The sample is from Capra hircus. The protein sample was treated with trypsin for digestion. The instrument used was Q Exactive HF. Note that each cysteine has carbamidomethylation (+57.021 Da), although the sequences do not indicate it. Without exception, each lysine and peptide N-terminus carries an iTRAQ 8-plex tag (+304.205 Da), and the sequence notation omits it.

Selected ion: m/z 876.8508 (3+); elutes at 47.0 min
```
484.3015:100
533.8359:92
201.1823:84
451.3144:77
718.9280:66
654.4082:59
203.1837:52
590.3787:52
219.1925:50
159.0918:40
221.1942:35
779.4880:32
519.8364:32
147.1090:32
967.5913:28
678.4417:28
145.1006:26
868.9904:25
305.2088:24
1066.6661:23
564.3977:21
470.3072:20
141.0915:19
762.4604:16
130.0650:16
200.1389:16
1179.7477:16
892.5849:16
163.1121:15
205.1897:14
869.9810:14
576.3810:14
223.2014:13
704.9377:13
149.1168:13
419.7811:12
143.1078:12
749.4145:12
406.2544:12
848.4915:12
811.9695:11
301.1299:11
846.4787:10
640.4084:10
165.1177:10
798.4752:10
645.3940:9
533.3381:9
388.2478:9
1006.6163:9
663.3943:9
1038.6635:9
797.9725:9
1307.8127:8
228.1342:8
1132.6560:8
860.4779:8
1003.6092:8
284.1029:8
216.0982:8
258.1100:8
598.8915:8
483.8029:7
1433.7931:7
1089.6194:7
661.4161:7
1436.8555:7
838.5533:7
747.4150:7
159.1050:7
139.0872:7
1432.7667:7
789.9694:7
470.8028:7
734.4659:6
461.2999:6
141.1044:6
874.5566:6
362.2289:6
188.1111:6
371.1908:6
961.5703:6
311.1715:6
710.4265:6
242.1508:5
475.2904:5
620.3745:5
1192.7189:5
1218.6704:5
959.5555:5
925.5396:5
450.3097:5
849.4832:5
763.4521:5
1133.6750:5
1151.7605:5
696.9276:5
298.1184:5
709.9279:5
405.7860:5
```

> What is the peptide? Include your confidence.
- TKEVIQEWNLTNIK (confident, 99%)

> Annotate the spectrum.
  484.3015 b3^2
  533.8359 b4^2
  451.3144 y1
  718.9280 b7^2
  654.4082 b6^2
  590.3787 b5^2
  159.0918 W immonium
  779.4880 y4
  967.5913 b3
  678.4417 y3
  868.9904 b9^2
  305.2088 tag ion
  1066.6661 b4
  564.3977 y2
  762.4604 y4-NH3
  200.1389 internal NL-CO
  1179.7477 b5
  892.5849 y5
  419.7811 b2^2
  406.2544 b1
  811.9695 b8^2
  301.1299 internal WN
  645.3940 b6-H2O^2
  1006.6163 y6
  1307.8127 b6
  228.1342 internal NL
  860.4779 b9-NH3^2
  216.0982 internal TN
  1089.6194 b13^2
  661.4161 y3-NH3
  1436.8555 b7
  838.5533 b2
  1432.7667 y9-NH3
  874.5566 y5-H2O
  371.1908 internal IQE
  710.4265 b7-H2O^2 M+1
  242.1508 internal IQ
  475.2904 b3-H2O^2
  925.5396 b10^2
  1151.7605 a5
  709.9279 b7-H2O^2

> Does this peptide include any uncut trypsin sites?
1; cleavage was missed after K2.

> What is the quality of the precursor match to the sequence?
Since the calculated m/z is 876.8544, the error works out to -4.1 ppm.

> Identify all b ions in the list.
b1, b2, b3, b4, b5, b6, b7, b8, b9, b10 and b13.